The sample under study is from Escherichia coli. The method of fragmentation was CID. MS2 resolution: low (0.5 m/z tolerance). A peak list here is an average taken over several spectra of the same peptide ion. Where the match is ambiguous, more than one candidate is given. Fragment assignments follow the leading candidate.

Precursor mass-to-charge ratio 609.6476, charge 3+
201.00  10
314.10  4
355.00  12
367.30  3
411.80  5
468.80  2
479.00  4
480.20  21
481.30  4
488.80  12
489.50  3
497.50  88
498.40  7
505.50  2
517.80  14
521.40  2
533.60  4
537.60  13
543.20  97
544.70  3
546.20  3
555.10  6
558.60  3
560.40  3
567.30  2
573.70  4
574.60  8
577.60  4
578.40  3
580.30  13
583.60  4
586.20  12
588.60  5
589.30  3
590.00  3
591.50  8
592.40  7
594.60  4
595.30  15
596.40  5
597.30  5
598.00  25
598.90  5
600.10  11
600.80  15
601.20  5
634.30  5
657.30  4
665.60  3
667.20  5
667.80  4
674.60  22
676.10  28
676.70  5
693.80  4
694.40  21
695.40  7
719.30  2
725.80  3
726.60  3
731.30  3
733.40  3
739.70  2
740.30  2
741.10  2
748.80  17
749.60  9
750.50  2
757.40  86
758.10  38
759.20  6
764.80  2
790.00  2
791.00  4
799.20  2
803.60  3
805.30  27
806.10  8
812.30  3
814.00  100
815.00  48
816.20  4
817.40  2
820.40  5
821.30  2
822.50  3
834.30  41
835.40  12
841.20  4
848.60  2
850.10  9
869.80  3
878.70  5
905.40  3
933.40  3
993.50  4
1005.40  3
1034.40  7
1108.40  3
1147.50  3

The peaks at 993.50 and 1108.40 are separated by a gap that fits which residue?
A residue mass of 115.03, that of aspartate (D), matches the observed gap of 114.90.

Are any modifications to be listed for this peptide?
None.

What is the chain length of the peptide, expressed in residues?
The peptide has 16 residues.

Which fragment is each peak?
y4 480.20
y5 +D 595.30
y6 +V 694.40
y7 +K 822.50
y8 2+ +N 468.80
y9 +G 993.50
y9 2+ 497.50
y10 +D 1108.40
y12 2+ +NK 676.10
y13 2+ +Y 757.40
y14 2+ +I 814.00
y14 3+ 543.20
y15 3+ +E 586.20
b2 +AE 201.00
b3 +I 314.10
b6 +YNK 719.30
b7 +D 834.30
b9 +GN 1005.40
b12 2+ +KVD 674.60
b14 2+ +LY 812.30
y13-NH3 2+ or y13-H2O 2+ 748.80
y4 isotope 481.30
y5 isotope 596.40
y6 isotope 695.40
b7 isotope 835.40

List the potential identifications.
AEIYNKDGNKVDLYGK
Conf.: 0.99